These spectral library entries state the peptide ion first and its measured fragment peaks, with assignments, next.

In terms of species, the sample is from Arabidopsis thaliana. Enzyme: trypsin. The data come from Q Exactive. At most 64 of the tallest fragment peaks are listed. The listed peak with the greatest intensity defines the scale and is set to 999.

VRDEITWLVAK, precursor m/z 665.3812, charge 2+
110.072 202
120.081 241
129.102 979 y1-H2O
130.065 380
130.086 516 y1-NH3
136.076 178
147.113 881 y1
155.118 61
157.134 59
159.092 999 W immonium
175.119 184
185.165 338 internal LV-CO
200.139 417 y2-H2O
201.122 28 y2-NH3
213.160 261 internal LV
218.150 861 y2
228.134 133
239.149 30 b2-NH3
299.172 29
317.217 229 y3
441.723 64 b7-H2O++
500.246 94 b4
570.332 66
613.334 123 b5
670.352 28
696.369 225 b6-H2O
697.363 66
714.374 526 b6
775.395 102
856.462 27
872.460 311 a7
884.474 137
900.455 980 b7
902.474 124
985.542 608 a8
1005.484 131
1013.537 828 b8
1084.616 314 a9
1086.606 30
1112.611 222 b9
1113.599 101
1118.558 65
1119.567 66
1155.636 63
Reliability: near certain